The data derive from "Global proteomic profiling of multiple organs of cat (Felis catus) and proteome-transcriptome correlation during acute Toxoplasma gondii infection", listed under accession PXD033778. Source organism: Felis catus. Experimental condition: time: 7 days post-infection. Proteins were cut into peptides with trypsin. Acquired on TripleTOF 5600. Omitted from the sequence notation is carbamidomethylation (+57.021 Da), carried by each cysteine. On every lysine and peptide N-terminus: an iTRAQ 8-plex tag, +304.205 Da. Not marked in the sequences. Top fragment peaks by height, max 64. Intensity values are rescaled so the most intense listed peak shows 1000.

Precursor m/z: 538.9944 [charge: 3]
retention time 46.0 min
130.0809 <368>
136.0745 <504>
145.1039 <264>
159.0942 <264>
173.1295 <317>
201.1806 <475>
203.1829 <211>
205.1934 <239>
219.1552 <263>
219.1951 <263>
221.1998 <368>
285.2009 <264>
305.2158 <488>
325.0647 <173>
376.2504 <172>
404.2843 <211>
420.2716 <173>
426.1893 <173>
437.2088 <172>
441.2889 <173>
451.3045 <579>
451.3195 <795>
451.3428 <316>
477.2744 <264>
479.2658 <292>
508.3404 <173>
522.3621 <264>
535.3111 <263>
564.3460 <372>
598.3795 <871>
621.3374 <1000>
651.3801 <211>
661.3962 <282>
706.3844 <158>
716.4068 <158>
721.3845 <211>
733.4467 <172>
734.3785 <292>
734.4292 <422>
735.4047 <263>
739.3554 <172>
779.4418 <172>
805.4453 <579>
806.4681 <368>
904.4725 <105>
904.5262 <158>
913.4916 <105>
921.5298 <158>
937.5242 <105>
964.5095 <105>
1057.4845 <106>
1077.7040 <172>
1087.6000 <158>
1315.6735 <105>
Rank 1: MGAGIAVLFK - highly likely, 95%
Formula: C61[13C]14H127N17[15N]2O17S
Explained intensity: 30%
Protein: Macro domain-containing protein (OARD1, A0ABI7Z212)
Location: 40-49
Species: Felis catus
Measured neutral mass: 1613.961 Da
Order not fixed by the main ion series: M1-G4
Annotation:
130.0809 <368> = n/a
136.0745 <504> = n/a
145.1039 <264> = n/a
159.0942 <264> = n/a
173.1295 <317> = n/a
201.1806 <475> = n/a
203.1829 <211> = n/a
205.1934 <239> = n/a
219.1552 <263> = n/a
219.1951 <263> = n/a
221.1998 <368> = n/a
285.2009 <264> = n/a
305.2158 <488> = intact tag
325.0647 <173> = n/a
376.2504 <172> = n/a
404.2843 <211> = n/a
420.2716 <173> = n/a
426.1893 <173> = n/a
437.2088 <172> = n/a
441.2889 <173> = y5 2+
451.3045 <579> = n/a
451.3195 <795> = y1
451.3428 <316> = n/a
477.2744 <264> = n/a
479.2658 <292> = n/a
508.3404 <173> = n/a
522.3621 <264> = n/a
535.3111 <263> = n/a
564.3460 <372> = n/a
598.3795 <871> = y2
621.3374 <1000> = b4
651.3801 <211> = n/a
661.3962 <282> = n/a
706.3844 <158> = n/a
716.4068 <158> = b5-H2O
721.3845 <211> = n/a
733.4467 <172> = n/a
734.3785 <292> = n/a
734.4292 <422> = b5
735.4047 <263> = n/a
739.3554 <172> = n/a
779.4418 <172> = n/a
805.4453 <579> = b6
806.4681 <368> = n/a
904.4725 <105> = n/a
904.5262 <158> = b7
913.4916 <105> = n/a
921.5298 <158> = n/a
937.5242 <105> = n/a
964.5095 <105> = n/a
1057.4845 <106> = n/a
1077.7040 <172> = n/a
1087.6000 <158> = n/a
1315.6735 <105> = n/a